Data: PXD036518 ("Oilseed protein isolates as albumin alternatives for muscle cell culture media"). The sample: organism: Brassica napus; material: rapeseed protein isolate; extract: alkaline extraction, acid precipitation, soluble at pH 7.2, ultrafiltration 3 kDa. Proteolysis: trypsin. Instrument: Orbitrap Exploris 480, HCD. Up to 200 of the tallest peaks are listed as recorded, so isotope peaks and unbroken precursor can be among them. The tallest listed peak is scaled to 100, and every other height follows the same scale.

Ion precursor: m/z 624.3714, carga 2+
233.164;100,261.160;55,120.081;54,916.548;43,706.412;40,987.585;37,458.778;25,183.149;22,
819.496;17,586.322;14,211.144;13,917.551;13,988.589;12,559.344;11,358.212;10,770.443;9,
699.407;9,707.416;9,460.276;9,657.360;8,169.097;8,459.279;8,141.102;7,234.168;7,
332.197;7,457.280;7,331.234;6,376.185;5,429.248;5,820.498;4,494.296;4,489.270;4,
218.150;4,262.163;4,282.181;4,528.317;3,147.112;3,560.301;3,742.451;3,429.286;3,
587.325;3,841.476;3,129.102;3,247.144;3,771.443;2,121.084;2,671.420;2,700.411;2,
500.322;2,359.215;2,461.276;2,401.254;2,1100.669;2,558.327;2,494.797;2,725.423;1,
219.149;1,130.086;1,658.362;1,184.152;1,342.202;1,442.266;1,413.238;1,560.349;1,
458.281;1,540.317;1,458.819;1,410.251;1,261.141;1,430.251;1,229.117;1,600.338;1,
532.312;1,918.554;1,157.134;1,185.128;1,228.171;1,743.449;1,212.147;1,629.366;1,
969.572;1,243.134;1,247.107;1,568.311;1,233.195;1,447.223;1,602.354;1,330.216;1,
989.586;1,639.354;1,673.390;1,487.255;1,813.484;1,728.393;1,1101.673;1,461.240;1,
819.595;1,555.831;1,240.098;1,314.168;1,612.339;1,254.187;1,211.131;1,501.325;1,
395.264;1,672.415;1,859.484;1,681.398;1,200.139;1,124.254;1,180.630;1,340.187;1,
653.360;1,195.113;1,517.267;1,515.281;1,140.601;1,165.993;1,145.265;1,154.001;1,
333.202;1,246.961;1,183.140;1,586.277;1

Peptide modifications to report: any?
The answer is no.

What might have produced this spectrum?
FIAPIFVELAK
Match confidence: 99%

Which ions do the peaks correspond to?
147.112 is y1, 218.150 is y2, 331.234 is y3, 460.276 is y4, 559.344 is y5, 706.412 is y6, 819.496 is y7, 410.251 is y7²⁺, 916.548 is y8, 458.778 is y8²⁺, 987.585 is y9, 494.296 is y9²⁺, 1100.669 is y10, 261.160 is b2, 332.197 is b3, 429.248 is b4, 129.102 is y1-H2O, 130.086 is y1-NH3, 200.139 is y2-H2O, 442.266 is y4-H2O, 969.572 is y9-H2O, 233.164 is a2, 401.254 is a4, 141.102 is int. AP-CO, 157.134 is int. IA-CO, 169.097 is int. AP, 183.149 is int. PI-CO, 185.128 is int. IA, 211.144 is int. PI, 219.149 is int. FV-CO, 229.117 is int. VE, 243.134 is int. EL, 247.144 is int. FV, 282.181 is int. IAP, 314.168 is int. ELA, 342.202 is int. VEL, 358.212 is int. PIF, 376.185 is int. FVE, 395.264 is int. IAPI, 413.238 is int. VELA, 457.280 is int. PIFV, 489.270 is int. IFVE, 586.322 is int. PIFVE, 699.407 is int. PIFVEL, 120.081 is F immonium, 121.084 is F immonium isotope, 184.152 is int. PI-CO isotope, 212.147 is int. PI isotope, 234.168 is a2 isotope, 262.163 is b2 isotope, 333.202 is b3 isotope, 359.215 is int. PIF isotope, 430.251 is b4 isotope, 458.281 is int. PIFV isotope, 459.279 is y8²⁺ isotope, 461.276 is y4 isotope, 494.797 is y9²⁺ isotope, 560.349 is y5 isotope, 587.325 is int. PIFVE isotope, 700.411 is int. PIFVEL isotope, 707.416 is y6 isotope, 820.498 is y7 isotope, 917.551 is y8 isotope, 918.554 is y8 2nd isotope, 988.589 is y9 isotope, 989.586 is y9 2nd isotope, 1101.673 is y10 isotope

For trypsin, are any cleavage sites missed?
Count: 0.

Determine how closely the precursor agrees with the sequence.
Error in ppm: -3.4 (calculated m/z 624.3735).